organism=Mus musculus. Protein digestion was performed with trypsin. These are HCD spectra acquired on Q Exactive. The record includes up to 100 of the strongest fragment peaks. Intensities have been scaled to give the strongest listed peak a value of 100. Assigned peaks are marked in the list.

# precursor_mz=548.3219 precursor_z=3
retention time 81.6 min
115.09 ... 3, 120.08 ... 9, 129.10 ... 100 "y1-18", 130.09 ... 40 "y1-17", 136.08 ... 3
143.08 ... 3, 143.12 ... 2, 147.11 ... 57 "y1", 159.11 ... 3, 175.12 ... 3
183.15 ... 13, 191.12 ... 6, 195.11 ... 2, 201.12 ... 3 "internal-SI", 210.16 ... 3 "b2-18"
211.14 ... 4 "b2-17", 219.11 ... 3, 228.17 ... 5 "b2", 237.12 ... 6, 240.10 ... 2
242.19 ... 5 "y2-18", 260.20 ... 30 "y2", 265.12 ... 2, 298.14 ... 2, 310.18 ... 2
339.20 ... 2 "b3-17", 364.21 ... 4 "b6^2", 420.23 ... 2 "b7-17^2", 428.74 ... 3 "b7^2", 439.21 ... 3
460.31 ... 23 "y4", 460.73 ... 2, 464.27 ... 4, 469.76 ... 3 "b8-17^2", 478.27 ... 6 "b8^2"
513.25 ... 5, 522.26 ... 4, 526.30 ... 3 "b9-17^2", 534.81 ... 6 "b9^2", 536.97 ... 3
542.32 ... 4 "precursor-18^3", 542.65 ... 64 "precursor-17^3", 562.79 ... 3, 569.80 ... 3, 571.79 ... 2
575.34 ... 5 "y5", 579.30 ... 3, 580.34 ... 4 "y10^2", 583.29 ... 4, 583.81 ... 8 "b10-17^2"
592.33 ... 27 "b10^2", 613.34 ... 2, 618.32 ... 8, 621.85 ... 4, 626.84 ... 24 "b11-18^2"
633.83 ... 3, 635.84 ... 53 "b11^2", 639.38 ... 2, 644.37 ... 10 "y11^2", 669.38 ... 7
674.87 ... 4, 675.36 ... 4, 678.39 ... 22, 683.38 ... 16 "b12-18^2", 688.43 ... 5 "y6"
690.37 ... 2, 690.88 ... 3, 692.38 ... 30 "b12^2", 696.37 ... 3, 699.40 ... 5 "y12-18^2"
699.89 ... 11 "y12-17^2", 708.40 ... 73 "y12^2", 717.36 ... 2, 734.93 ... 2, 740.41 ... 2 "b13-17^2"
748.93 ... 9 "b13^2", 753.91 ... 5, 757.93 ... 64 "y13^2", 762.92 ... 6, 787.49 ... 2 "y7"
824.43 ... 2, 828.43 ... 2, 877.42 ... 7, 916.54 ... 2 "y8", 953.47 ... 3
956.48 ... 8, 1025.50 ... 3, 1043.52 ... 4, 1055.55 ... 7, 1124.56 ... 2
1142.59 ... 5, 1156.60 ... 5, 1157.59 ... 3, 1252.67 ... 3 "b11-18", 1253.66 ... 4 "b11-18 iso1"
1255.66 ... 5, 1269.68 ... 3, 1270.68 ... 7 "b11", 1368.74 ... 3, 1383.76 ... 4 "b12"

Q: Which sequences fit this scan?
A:
  KVQQSREVIDSIIK, very high

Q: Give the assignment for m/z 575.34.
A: Peak at m/z 575.34, assigned y5: the last 5 residues (DSIIK), charge 1+.